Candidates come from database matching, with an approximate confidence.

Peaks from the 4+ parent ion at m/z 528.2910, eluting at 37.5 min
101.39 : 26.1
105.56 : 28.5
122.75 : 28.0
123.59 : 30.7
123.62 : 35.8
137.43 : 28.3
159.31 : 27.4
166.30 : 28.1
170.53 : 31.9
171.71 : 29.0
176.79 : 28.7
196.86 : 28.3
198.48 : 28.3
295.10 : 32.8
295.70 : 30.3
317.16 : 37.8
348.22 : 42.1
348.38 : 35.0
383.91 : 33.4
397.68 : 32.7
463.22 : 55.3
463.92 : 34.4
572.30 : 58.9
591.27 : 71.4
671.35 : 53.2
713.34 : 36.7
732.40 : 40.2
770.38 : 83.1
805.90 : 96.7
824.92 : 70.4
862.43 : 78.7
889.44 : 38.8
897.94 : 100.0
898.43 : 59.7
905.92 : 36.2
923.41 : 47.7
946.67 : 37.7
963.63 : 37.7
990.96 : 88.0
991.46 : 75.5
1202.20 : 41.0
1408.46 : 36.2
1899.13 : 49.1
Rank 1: TWTGQGRTPKPIAQALAEGK [99%]
Modified residues: none
Elemental formula: C93H152N28O28
Calculated monoisotopic mass: 2109.1331 Da
Explained intensity: 44%
Bonds covered: 9 of 19
From protein: DNA-binding protein StpA (stpA, P0ACG2)
Location: 108-127
Protein's organism: Escherichia coli
Fragment matches: 159.31 = z3^2, 317.16 = z3, 463.22 = c4, 572.30 = z6, 591.27 = c5, 671.35 = c12^2, 732.40 = z14^2, 770.38 = c14^2, 805.90 = c15^2, 824.92 = z16^2, 862.43 = c16^2, 897.94 = c17^2, 990.96 = c19^2

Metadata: Origin (species): Escherichia coli. Cleaved with trypsin. MS2 spectra: ETD, acquired on LTQ Orbitrap Elite. Fragments were measured at unit resolution, so match them within 0.5 m/z.